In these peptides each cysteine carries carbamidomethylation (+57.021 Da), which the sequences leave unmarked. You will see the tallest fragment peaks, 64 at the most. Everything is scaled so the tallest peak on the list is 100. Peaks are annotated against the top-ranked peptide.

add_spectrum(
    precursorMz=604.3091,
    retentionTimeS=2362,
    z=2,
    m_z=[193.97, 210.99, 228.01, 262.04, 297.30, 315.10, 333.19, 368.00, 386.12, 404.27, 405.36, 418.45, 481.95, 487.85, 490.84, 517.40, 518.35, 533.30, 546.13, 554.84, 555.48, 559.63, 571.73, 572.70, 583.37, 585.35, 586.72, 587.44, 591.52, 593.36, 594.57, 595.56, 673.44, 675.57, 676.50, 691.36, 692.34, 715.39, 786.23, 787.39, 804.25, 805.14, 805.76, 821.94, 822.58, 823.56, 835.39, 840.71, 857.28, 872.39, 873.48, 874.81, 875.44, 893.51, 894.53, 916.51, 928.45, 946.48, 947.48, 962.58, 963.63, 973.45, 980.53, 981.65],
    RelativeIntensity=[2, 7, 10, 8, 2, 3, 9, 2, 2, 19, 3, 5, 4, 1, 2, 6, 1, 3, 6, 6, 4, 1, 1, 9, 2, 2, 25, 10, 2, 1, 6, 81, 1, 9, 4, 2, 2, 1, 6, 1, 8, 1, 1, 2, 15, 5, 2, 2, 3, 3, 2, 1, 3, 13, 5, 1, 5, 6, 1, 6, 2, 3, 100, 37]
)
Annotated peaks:
| m/z | ion |
|---|---|
| 980.53 | y10 |
| 595.56 | precursor-H2O^2 |
| 981.65 | y10 isotope |
| 404.27 | y4 |
| 822.58 | y8 |
| 893.51 | y9 |
| 228.01 | b2 |
| 587.44 | y6-NH3 or b6-NH3 |
| 675.57 | y7 |
| 333.19 | y3 |
| 262.04 | y2 |
| 946.48 | b10 |
| 962.58 | y10-H2O |
| 517.40 | y5 |
| 554.84 | y11^2 |
| 928.45 | b10-H2O |
| 894.53 | y9 isotope |
| 823.56 | y8 isotope |
| 676.50 | y7 isotope |
| 405.36 | y4 isotope |
| 533.30 | b5 |
| 490.84 | y10^2 |
| 691.36 | b7 |
| 963.63 | y10-H2O isotope |
| 947.48 | b10 isotope |
| 518.35 | y5 isotope |
Best hit: VQSAM[Oxidation]ASIAASR, 0.99
Chemical formula: C48H86N16O18S
Calculated monoisotopic mass: 1206.6027 Da
Error: +0.8 ppm
Share of listed intensity explained: 74%
Bonds covered: 9 of 11
Protein match: Nascent polypeptide-associated complex subunit alpha-like UBA domain-containing protein (At3g06610, A0A384KCV4)
Residues: 42-53
Protein's organism: Arabidopsis thaliana

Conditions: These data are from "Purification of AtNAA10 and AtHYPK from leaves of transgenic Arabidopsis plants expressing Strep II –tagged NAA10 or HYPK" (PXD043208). The analysed material came from Arabidopsis thaliana. Recorded for this sample: material: leaf; time: 6 weeks after germination; medium: soil, short-day; extract: Strep-Tactin XT affinity pull-down eluate. Proteins were digested with trypsin. Recorded with CID fragmentation (instrument: Q Exactive HF). MS2 resolution: low (0.5 m/z tolerance).